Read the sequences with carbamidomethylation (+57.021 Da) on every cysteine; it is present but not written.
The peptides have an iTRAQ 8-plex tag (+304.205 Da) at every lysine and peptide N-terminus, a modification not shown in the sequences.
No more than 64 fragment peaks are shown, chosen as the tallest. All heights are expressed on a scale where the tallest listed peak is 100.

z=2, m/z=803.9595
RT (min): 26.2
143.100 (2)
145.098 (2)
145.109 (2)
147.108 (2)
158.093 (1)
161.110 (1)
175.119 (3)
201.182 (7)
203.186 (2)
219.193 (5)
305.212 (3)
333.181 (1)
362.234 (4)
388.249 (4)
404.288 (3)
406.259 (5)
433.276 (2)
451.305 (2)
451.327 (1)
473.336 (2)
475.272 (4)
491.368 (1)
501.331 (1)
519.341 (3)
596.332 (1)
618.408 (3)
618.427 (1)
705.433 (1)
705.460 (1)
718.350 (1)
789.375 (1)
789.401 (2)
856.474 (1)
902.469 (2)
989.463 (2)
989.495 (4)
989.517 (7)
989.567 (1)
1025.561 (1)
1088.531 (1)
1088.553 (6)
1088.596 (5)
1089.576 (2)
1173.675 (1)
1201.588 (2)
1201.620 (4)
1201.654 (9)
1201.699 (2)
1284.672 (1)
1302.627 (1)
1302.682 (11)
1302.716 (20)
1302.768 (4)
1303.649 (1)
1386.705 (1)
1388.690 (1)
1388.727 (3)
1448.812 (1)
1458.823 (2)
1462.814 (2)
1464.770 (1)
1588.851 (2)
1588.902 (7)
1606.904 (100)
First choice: TIVSLANEAATGR
Probability: 0.99
Modifications: only the fixed ones | Formula: C61[13C]7H119N20[15N]O23 | Mass error: +3.2 ppm | Share of listed intensity explained: 52% | Bond coverage: 8 of 12
Ions assigned: {"1606.904": "precursor", "1201.654": "y12", "1088.553": "y11", "406.259": "b1", "989.495": "y10", "475.272": "y5", "175.119": "y1", "618.408": "b3", "519.341": "b2", "305.212": "whole tag", "902.469": "y9", "158.093": "y1-NH3", "501.331": "b2-H2O", "789.375": "y8", "705.433": "b4", "718.350": "y7"}

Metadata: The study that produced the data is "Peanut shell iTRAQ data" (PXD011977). The biological material was derived from Arachis hypogaea. Recorded for this sample: run type: fraction series; material: shell; extract: high-pH reversed-phase peptide fraction; itraq channels: mixed treatment conditions. The proteins had been digested by trypsin. MS used: TripleTOF 5600.